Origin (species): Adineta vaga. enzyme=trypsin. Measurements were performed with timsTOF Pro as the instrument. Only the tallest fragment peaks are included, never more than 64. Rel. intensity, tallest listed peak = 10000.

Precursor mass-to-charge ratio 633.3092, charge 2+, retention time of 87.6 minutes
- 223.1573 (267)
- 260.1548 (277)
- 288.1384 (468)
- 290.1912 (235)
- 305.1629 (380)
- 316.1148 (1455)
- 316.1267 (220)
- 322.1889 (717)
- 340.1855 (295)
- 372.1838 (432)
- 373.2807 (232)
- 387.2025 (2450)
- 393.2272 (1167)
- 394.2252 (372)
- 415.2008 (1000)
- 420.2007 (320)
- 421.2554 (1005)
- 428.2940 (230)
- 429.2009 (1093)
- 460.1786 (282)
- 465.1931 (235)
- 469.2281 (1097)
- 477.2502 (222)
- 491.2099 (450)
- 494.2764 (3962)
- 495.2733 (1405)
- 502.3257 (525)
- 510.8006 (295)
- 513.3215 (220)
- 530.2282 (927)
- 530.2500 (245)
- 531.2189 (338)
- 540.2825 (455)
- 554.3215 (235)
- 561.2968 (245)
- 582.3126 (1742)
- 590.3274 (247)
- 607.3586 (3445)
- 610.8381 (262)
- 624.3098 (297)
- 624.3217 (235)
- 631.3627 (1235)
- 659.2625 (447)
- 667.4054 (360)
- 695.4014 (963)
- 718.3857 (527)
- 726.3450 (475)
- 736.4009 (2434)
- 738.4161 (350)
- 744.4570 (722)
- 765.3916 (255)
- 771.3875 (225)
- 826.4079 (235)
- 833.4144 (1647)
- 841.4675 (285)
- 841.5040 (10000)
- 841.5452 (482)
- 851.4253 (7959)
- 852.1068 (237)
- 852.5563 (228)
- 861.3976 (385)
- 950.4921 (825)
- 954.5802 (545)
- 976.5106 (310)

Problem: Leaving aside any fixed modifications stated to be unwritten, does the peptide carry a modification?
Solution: Yes (cyclisation to pyroglutamate on the N-terminus).

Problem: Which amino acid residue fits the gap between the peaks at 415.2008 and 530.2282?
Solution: The gap comes to 115.0274. The residue that fits is aspartate (D), residue mass 115.0269.

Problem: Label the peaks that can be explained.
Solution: 851.4253: y(7), 494.2764: y(4), 607.3586: y(5), 387.2025: a(4), 736.4009: y(6), 833.4144: y(7)-H2O, 393.2272: y(3), 415.2008: b(4), 530.2282: b(5), 950.4921: y(8), 322.1889: y(2), 718.3857: y(6)-H2O, 288.1384: a(3), 540.2825: y(9)-H2O++, 659.2625: b(6), 305.1629: y(2)-NH3, 624.3098: precursor-H2O++, 590.3274: y(5)-NH3, 477.2502: y(4)-NH3, 316.1267: b(3)

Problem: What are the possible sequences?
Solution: (-17.03)-QGFVDELTAFR
Confidence: 0.99
Other possibilities: none

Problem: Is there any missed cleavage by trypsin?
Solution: No.

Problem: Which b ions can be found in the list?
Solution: b3, b4, b5 and b6.